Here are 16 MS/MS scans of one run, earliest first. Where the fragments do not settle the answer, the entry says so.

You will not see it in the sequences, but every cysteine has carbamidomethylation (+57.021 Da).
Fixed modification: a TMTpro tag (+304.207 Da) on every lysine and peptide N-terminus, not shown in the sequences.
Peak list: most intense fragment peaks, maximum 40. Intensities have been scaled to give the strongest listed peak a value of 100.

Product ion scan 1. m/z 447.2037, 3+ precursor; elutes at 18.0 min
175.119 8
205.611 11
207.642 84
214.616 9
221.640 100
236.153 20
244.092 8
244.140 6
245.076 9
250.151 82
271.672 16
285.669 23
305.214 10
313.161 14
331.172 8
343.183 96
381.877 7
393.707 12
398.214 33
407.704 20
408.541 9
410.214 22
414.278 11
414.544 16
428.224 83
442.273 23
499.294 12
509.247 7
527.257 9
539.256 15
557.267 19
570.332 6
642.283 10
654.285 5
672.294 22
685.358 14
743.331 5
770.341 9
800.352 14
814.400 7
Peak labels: 175.119 (y1) | 442.273 (b1) | 221.640 (b1++) | 499.294 (b2) | 250.151 (b2++) | 570.332 (b3) | 285.669 (b3++) | 685.358 (b4) | 343.183 (b4++) | 814.400 (b5) | 407.704 (b5++) | 244.140 (y2-H3PO4) | 331.172 (y3-H3PO4) | 428.224 (y4-H3PO4) | 214.616 (y4-H3PO4++) | 557.267 (y5-H3PO4) | 672.294 (y6-H3PO4) | 743.331 (y7-H3PO4) | 800.352 (y8-H3PO4) | 414.278 (a1) | 414.544 (precursor-H3PO4+++) | 244.092 (int GAD) | 245.076 (int DE) | 305.214 (tag ion)
Candidate: HGADEPSS[Phospho]R
ID confidence: fair
Alternative assignments: HGADEPS[Phospho]SR (speculative)

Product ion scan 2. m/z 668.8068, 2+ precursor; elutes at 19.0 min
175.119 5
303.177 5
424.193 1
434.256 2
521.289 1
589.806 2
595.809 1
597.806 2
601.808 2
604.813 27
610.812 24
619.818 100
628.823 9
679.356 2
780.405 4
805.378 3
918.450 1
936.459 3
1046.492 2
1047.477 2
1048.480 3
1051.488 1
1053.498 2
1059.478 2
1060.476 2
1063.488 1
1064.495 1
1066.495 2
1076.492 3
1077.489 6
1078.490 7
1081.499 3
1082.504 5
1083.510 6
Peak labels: 175.119 (y1) | 303.177 (y2) | 434.256 (b1) | 521.289 (b2) | 679.356 (b4) | 780.405 (b5) | 805.378 (y8-H3PO4) | 936.459 (b7-H3PO4) | 619.818 (precursor-H3PO4++)
Candidate: ESSATSS[Phospho]QR
ID confidence: tentative
Alternative assignments: ESSATS[Phospho]SQR (tentative)

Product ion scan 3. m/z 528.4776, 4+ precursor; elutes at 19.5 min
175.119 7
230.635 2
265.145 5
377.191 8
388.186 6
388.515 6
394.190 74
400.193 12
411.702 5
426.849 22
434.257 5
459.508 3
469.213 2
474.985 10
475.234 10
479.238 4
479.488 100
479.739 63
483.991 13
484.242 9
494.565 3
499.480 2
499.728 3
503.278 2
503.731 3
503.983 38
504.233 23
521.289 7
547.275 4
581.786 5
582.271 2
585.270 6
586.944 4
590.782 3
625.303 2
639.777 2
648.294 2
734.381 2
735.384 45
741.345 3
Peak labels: 175.119 (y1) | 230.635 (y3++) | 459.508 (y10+++) | 434.257 (b1) | 521.289 (b2) | 735.384 (b4) | 547.275 (b7++) | 265.145 (y4-H3PO4++) | 377.191 (y6-H3PO4++) | 503.278 (b2-H2O) | 581.786 (b8-H3PO4++) | 625.303 (b9-H3PO4++) | 503.983 (precursor-H3PO4++++) | 504.233 (precursor-H3PO4++++ iso1)
Candidate: ESVDSRDS[Phospho]SHS[Phospho]RER
ID confidence: fair
Alternative assignments: ESVDS[Phospho]RDSSHS[Phospho]RER (speculative); ESVDSRDS[Phospho]S[Phospho]HSRER (speculative); ESVDSRDSS[Phospho]HS[Phospho]RER (speculative)

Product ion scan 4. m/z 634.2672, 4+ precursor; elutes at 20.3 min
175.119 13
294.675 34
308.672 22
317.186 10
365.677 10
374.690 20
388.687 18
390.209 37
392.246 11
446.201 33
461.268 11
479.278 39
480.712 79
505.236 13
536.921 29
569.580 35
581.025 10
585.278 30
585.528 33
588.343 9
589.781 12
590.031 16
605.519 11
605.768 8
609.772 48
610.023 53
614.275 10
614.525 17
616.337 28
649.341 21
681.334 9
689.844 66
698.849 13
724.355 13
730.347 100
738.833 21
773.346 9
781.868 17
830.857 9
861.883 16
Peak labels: 175.119 (y1) | 390.209 (y3) | 505.236 (y4) | 730.347 (y6) | 365.677 (y6++) | 738.833 (y12++) | 392.246 (b1) | 479.278 (b2) | 616.337 (b3) | 308.672 (b3++) | 388.687 (b4++) | 446.201 (b5++) | 689.844 (y12-H3PO4++) | 773.346 (y13-H3PO4++) | 830.857 (y14-H3PO4++) | 461.268 (b2-H2O) | 480.712 (b6-H3PO4++) | 588.343 (a3) | 609.772 (precursor-H3PO4++++) | 610.023 (precursor-H3PO4++++ iso1)
Candidate: SSHCDS[Phospho]PPRSQT[Phospho]PQDTNR
ID confidence: fair
Alternative assignments: SSHCDS[Phospho]PPRS[Phospho]QTPQDTNR (speculative)

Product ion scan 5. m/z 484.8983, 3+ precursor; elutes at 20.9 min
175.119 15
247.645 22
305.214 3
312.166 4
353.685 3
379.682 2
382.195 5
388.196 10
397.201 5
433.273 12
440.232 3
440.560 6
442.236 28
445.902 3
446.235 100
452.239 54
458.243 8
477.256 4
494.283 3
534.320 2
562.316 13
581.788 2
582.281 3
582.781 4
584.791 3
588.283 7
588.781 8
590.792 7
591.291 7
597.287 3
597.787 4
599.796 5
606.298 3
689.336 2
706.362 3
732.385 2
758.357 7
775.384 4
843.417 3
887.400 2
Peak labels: 175.119 (y1) | 494.283 (y3) | 247.645 (y3++) | 312.166 (y4++) | 433.273 (b1) | 562.316 (b2) | 477.256 (y3-NH3) | 606.298 (y4-NH3) | 706.362 (y5-H3PO4) | 353.685 (y5-H3PO4++) | 397.201 (y6-H3PO4++) | 732.385 (b4-H3PO4) | 534.320 (a2) | 452.239 (precursor-H3PO4+++) | 305.214 (tag ion)
Candidate: QEST[Phospho]EYRR
ID confidence: good
Alternative assignments: QES[Phospho]TEYRR (speculative)

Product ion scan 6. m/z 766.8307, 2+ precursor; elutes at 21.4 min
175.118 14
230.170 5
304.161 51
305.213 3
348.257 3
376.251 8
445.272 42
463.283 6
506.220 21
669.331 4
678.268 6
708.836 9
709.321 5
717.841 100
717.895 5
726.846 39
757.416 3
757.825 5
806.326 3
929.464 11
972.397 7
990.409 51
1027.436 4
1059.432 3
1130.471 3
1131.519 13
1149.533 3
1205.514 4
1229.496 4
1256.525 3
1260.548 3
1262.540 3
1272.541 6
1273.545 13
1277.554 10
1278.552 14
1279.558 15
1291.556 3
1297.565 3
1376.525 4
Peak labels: 175.118 (y1) | 304.161 (y2) | 506.220 (y4) | 678.268 (y6) | 806.326 (y7) | 990.409 (y9) | 376.251 (b1) | 1027.436 (b7) | 1229.496 (b9) | 972.397 (y9-H2O) | 1059.432 (y10-H3PO4) | 445.272 (b2-H3PO4) | 709.321 (b4-H2O) | 757.416 (b5-H3PO4) | 929.464 (b7-H3PO4) | 1131.519 (b9-H3PO4) | 348.257 (a1) | 717.841 (precursor-H3PO4++) | 757.825 (precursor-H2O++) | 305.213 (tag ion)
Candidate: AS[Phospho]PSQGDSDER
ID confidence: firm

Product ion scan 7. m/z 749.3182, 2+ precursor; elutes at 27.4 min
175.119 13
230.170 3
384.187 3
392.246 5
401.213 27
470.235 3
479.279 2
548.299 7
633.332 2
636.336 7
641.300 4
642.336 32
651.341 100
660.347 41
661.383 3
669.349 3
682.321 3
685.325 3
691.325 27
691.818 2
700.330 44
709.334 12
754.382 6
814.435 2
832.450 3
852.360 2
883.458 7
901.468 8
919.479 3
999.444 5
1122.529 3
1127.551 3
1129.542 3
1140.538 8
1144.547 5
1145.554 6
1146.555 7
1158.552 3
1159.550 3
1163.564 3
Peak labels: 175.119 (y1) | 401.213 (y3) | 852.360 (y7) | 392.246 (b1) | 479.279 (b2) | 384.187 (y3-NH3) | 470.235 (y4-H3PO4) | 641.300 (y6-H3PO4) | 754.382 (y7-H3PO4) | 548.299 (b3-H3PO4) | 661.383 (b4-H3PO4) | 832.450 (b6-H3PO4) | 999.444 (b7-H3PO4) | 700.330 (precursor-H3PO4++)
Candidate: SSS[Phospho]LGNS[Phospho]PER
ID confidence: firm

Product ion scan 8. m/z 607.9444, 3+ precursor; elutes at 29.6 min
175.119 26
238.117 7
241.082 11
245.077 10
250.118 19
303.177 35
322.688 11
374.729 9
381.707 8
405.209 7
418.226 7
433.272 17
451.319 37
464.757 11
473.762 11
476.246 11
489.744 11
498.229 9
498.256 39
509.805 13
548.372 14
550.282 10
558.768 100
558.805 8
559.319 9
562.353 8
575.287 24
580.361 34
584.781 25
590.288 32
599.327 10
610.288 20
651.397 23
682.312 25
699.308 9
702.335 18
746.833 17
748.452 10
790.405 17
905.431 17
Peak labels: 175.119 (y1) | 405.209 (y3) | 476.246 (y4) | 590.288 (y5) | 790.405 (y7) | 905.431 (y8) | 433.272 (b1) | 575.287 (precursor-H3PO4+++)
Candidate: QS[Phospho]TSEDSLNATER
ID confidence: tentative
Alternative assignments: QST[Phospho]SEDSLNATER (speculative); QSTS[Phospho]EDSLNATER (speculative)

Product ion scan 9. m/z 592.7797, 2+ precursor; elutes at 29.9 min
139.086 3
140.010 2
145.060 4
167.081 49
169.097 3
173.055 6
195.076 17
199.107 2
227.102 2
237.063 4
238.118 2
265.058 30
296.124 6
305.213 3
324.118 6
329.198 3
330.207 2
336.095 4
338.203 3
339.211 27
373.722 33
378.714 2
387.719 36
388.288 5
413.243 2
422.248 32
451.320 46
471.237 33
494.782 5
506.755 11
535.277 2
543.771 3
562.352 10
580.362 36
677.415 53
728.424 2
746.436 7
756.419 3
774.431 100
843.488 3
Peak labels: 774.431 (b5) | 756.419 (b5-H2O) | 562.352 (a3) | 746.436 (a5) | 305.213 (tag ion)
Candidate: VDASPPT[Phospho]N
ID confidence: tentative

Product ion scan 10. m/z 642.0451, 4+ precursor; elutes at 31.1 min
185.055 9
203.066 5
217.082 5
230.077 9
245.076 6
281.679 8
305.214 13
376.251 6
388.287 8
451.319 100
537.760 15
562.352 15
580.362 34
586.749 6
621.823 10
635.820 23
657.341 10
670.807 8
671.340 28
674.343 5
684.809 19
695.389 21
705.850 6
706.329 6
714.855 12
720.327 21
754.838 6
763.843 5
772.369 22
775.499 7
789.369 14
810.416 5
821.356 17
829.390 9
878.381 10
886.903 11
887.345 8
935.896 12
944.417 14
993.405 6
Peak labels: 451.319 (y1) | 580.362 (y2) | 695.389 (y3) | 810.416 (y4) | 376.251 (b1) | 887.345 (b5) | 586.749 (b7++) | 684.809 (b9++) | 720.327 (b10++) | 763.843 (b11++) | 821.356 (b12++) | 878.381 (b13++) | 935.896 (b14++) | 993.405 (b15++) | 562.352 (y2-H2O) | 281.679 (y2-H2O++) | 674.343 (b4-H3PO4) | 789.369 (b5-H3PO4) | 537.760 (b7-H3PO4++) | 635.820 (b9-H3PO4++) | 671.340 (b10-H3PO4++) | 714.855 (b11-H3PO4++) | 754.838 (b11-H2O++) | 772.369 (b12-H3PO4++) | 829.390 (b13-H3PO4++) | 886.903 (b14-H3PO4++) | 944.417 (b15-H3PO4++) | 185.055 (int SD-H2O) | 203.066 (int SD) | 217.082 (int DE-CO) | 230.077 (int DN) | 245.076 (int DE) | 305.214 (tag ion)
Candidate: ANS[Phospho]DDERPVASDNDDEK
ID confidence: firm

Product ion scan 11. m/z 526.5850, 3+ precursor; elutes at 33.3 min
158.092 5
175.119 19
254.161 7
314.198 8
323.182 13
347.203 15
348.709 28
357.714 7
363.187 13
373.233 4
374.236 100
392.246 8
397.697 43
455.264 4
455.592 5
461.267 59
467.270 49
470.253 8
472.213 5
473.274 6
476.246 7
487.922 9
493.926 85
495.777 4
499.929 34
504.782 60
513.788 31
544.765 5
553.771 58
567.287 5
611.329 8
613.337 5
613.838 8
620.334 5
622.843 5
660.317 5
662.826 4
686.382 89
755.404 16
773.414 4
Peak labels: 175.119 (y1) | 347.203 (y3) | 476.246 (y4) | 686.382 (y6) | 553.771 (y9++) | 472.213 (b1) | 363.187 (b3++) | 158.092 (y1-NH3) | 755.404 (y7-H3PO4) | 504.782 (y9-H3PO4++) | 544.765 (y9-H2O++) | 314.198 (b3-H3PO4++) | 397.697 (b4-H3PO4++) | 567.287 (b7-H3PO4++) | 493.926 (precursor-H3PO4+++) | 254.161 (int PR)
Candidate: S[Phospho]PRS[Phospho]PLEATR
ID confidence: firm

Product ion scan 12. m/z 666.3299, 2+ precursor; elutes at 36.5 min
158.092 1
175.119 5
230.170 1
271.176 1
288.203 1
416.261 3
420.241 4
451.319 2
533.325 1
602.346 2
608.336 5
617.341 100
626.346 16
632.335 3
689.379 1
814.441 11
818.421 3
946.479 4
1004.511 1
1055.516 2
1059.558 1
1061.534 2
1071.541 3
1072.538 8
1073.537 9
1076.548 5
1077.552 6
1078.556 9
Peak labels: 175.119 (y1) | 288.203 (y2) | 416.261 (y3) | 632.335 (y5) | 420.241 (b1) | 533.325 (b2) | 158.092 (y1-NH3) | 271.176 (y2-NH3) | 814.441 (y7-H3PO4) | 602.346 (b3-H3PO4) | 689.379 (b4-H3PO4) | 818.421 (b5-H3PO4) | 946.479 (b6-H3PO4) | 1059.558 (b7-H3PO4) | 617.341 (precursor-H3PO4++)
Candidate: DLS[Phospho]SEQIR
ID confidence: firm

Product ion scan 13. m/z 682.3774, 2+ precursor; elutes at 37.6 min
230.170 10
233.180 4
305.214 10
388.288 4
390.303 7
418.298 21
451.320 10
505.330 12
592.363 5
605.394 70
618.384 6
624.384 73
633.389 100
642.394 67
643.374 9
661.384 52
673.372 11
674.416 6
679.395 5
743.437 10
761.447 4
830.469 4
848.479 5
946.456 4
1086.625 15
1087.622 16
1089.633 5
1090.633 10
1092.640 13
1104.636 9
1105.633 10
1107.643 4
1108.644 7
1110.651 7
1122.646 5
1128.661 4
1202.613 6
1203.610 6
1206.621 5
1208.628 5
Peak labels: 451.320 (y1) | 605.394 (y3) | 946.456 (y6) | 418.298 (b1) | 505.330 (b2) | 592.363 (b3) | 674.416 (y4-H3PO4) | 761.447 (y5-H3PO4) | 848.479 (y6-H3PO4) | 661.384 (b4-H3PO4) | 390.303 (a1) | 633.389 (precursor-H3PO4++) | 673.372 (precursor-H2O++) | 305.214 (tag ion)
Candidate: LSSS[Phospho]PGK
ID confidence: firm

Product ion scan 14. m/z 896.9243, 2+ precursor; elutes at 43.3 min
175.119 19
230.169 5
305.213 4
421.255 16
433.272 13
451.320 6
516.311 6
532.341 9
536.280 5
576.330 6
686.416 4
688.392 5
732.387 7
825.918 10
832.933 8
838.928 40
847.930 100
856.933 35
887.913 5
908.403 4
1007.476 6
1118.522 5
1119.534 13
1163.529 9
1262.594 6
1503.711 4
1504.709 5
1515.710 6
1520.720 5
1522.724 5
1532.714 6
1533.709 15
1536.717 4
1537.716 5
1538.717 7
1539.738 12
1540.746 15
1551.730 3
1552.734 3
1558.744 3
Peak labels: 175.119 (y1) | 421.255 (y3) | 536.280 (y4) | 908.403 (y7) | 1007.476 (y8) | 433.272 (b1) | 532.341 (b2) | 1163.529 (y10-H3PO4) | 1262.594 (y11-H3PO4) | 688.392 (b4-H3PO4) | 847.930 (precursor-H3PO4++) | 887.913 (precursor-H2O++) | 305.213 (tag ion)
Candidate: QVSS[Phospho]VNEEDFVR
ID confidence: fair
Alternative assignments: QVS[Phospho]SVNEEDFVR (speculative)

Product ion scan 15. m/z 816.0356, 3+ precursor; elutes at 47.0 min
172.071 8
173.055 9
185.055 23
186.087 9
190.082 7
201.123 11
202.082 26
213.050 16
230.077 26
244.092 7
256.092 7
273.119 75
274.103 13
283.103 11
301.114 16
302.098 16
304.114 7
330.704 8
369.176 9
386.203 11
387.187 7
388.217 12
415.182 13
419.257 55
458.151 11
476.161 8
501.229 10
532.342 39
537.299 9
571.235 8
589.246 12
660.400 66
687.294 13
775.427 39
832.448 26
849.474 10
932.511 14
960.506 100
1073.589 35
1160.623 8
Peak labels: 419.257 (b1) | 532.342 (b2) | 660.400 (b3) | 775.427 (b4) | 832.448 (b5) | 960.506 (b6) | 1073.589 (b7) | 1160.623 (b8) | 202.082 (y2-H3PO4) | 273.119 (y3-H3PO4) | 386.203 (y4-H3PO4) | 501.229 (y5-H3PO4) | 687.294 (y7-H3PO4) | 932.511 (a6) | 173.055 (int DG) | 186.087 (int GQ) | 201.123 (int IS) | 244.092 (int QD) | 256.092 (int DTG-H2O) | 274.103 (int DTG) | 301.114 (int QDG) | 302.098 (int GED) | 304.114 (int SDT) | 387.187 (int TGDL) | 415.182 (int DLGE)
Candidate: NLQDGQISDTGDLGEDIAS[Phospho]N
ID confidence: good

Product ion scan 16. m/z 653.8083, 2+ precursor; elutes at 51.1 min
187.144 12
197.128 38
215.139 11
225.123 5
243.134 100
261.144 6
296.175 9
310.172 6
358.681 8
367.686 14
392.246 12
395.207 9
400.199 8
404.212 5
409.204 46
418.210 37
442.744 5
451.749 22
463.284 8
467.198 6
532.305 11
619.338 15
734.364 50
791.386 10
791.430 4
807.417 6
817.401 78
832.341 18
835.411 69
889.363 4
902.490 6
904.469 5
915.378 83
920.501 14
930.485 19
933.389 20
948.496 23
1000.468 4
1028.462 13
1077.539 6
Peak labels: 261.144 (y2) | 915.378 (y8) | 392.246 (b1) | 463.284 (b2) | 832.341 (b5) | 933.389 (b6) | 243.134 (y2-H2O) | 817.401 (y8-H3PO4) | 532.305 (b3-H3PO4) | 619.338 (b4-H3PO4) | 734.364 (b5-H3PO4) | 835.411 (b6-H3PO4) | 948.496 (b7-H3PO4) | 1028.462 (b7-H2O) | 1077.539 (b8-H3PO4) | 187.144 (int TI-CO) | 197.128 (int TI-H2O) | 215.139 (int TI)
Candidate: SAS[Phospho]SDTIEL
ID confidence: fair
Alternative assignments: SASS[Phospho]DTIEL (speculative)

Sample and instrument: The sample was obtained from Homo sapiens. The sample: run type: fraction series; extract: Fe-NTA phosphopeptide enrichment; fraction: 17. Cleaved with trypsin. MS instrument: Orbitrap Ascend | fragmentation: HCD.